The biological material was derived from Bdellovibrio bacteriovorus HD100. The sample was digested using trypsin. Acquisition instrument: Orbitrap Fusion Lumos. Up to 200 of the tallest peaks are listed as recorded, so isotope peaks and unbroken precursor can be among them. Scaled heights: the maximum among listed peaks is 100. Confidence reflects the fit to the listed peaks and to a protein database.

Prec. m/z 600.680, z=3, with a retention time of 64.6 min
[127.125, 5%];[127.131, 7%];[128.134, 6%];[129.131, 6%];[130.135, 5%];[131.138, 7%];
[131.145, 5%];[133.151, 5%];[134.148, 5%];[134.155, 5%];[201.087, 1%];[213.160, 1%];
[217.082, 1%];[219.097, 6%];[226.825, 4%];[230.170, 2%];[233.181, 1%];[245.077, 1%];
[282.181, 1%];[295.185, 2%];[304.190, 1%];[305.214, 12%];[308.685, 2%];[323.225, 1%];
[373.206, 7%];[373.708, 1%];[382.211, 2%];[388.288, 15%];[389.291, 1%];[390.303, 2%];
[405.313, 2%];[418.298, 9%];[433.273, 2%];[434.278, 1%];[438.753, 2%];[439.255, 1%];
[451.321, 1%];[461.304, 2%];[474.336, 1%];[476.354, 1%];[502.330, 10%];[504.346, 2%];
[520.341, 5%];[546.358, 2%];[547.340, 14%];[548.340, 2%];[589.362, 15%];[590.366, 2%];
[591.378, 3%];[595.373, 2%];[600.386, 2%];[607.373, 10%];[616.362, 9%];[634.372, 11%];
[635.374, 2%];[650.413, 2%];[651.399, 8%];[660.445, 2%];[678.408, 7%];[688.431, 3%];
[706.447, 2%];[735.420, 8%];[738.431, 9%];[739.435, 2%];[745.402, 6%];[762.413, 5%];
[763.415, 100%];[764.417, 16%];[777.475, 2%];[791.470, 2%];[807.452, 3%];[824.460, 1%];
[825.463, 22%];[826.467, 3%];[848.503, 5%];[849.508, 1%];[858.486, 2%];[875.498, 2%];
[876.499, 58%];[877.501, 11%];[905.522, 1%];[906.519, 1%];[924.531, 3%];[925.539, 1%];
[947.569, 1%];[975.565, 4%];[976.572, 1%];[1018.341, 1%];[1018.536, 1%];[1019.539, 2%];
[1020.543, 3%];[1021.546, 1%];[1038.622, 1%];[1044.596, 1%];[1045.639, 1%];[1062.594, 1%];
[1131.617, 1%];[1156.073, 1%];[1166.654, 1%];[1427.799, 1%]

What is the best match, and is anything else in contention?
[+304.2071]-IESELVSSK[+304.2071]AE [99%]

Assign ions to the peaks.
763.415 b4 | 876.499 b5 | 825.463 y5 | 764.417 b4+i | 589.362 int. SSK[+304.2071]-H2O | 547.340 b2 | 305.214 tag ion | 877.501 b5+i | 634.372 b3 | 607.373 int. SSK[+304.2071] | 502.330 int. SK[+304.2071]-H2O | 738.431 y4 | 616.362 b3-H2O | 418.298 b1 | 651.399 y3 | 735.420 a4 | 678.408 int. SSK[+304.2071]A | 127.131 tag reporter | 131.138 tag reporter | 128.134 tag reporter | 219.097 y2 | 129.131 tag reporter | 745.402 b4-H2O | 133.151 tag reporter | 134.148 tag reporter | 130.135 tag reporter | 131.145 tag reporter | 134.155 tag reporter | 520.341 int. SK[+304.2071] | 127.125 tag reporter | 848.503 a5 | 975.565 b6 | 826.467 y5+i | 924.531 y6 | 591.378 int. SK[+304.2071]A | 807.452 y5-H2O | 504.346 int. K[+304.2071]A | 590.366 int. SSK[+304.2071]-H2O+i | 548.340 b2+i | 390.303 a1 | 791.470 b9(2+) | 635.374 b3+i | 858.486 b5-H2O | 739.435 y4+i | 217.082 int. ES | 1166.654 y8 | 976.572 b6+i | 849.508 a5+i | 1044.596 b7-H2O | 213.160 int. LV | 201.087 y2-H2O | 1062.594 b7 | 947.569 a6 | 906.519 y6-H2O | 476.354 int. K[+304.2071]A-CO | 1131.617 b8-H2O | 925.539 y6+i

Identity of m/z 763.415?
Identity of m/z 763.415: b4 - the first 4 residues (IESE), charge 1+.

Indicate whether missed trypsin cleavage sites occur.
The sequence shows 1: after K9.